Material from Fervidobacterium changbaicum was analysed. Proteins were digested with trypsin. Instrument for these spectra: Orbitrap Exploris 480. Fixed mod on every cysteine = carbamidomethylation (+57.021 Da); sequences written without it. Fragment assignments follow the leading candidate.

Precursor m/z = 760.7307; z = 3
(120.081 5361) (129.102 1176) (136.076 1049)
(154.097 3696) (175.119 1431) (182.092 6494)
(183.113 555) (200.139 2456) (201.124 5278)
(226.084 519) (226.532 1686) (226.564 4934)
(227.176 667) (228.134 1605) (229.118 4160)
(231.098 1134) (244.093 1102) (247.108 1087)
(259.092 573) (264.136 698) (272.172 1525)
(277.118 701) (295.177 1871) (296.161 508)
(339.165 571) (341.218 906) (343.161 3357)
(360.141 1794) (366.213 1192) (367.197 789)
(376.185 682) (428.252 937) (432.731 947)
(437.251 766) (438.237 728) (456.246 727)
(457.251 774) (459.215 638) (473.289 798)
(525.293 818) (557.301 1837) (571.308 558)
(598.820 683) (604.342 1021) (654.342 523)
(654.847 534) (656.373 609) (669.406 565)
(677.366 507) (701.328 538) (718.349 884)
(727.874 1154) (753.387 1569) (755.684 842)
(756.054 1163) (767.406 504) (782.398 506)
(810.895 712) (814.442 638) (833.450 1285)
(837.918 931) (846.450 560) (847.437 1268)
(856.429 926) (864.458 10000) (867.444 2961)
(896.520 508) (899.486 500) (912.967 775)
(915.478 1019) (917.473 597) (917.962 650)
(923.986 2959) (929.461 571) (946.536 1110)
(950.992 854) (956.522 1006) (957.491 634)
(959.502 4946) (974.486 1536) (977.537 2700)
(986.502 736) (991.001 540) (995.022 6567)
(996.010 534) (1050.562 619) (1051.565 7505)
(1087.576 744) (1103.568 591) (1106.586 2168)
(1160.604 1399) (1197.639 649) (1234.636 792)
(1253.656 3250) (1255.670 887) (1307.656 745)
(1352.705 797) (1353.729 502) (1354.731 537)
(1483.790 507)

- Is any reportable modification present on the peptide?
  No, there is none to report.

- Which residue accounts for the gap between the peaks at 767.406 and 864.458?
  The residue matching the gap of 97.052 is proline (P), residue mass 97.053.

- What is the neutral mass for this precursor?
  2279.170 Da, calculated as (m/z − 1.00728) × 3.

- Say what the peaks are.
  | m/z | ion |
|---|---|
| 604.342 | y5 |
| 767.406 | y6 +Y |
| 864.458 | y7 +P |
| 432.731 | y7++ |
| 977.537 | y8 +L |
| 1106.586 | y9 +E |
| 1253.656 | y10 +F |
| 856.429 | y14++ |
| 912.967 | y15++ +L |
| 229.118 | b2 +VE |
| 343.161 | b3 +N |
| 456.246 | b4 +L |
| 129.102 | y1-H2O |
| 846.450 | y7-H2O |
| 847.437 | y7-NH3 |
| 438.237 | b4-H2O |
| 782.398 | b7-NH3 |
| 201.124 | a2 |
| 428.252 | a4 |
| 341.218 | internal NLL |
| 360.141 | internal TEE |
| 376.185 | internal EVF |
| 718.349 | internal PYNTNK |
| 120.081 | imm. F |
| 136.076 | imm. Y |

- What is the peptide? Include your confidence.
  VENLLTEEVFELPYNTNKK
Probability correct: 99%

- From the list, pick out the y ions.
  y5, y6, y7, y8, y9, y10, y14 and y15.

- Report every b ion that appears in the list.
  b2, b3 and b4.

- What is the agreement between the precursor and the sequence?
  By calculation the m/z is 760.7301, which means an error of +0.8 ppm.

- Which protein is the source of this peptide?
  Peptidase S8 (CBS1_04240, A0ABX5QRB4), residues 591 to 609.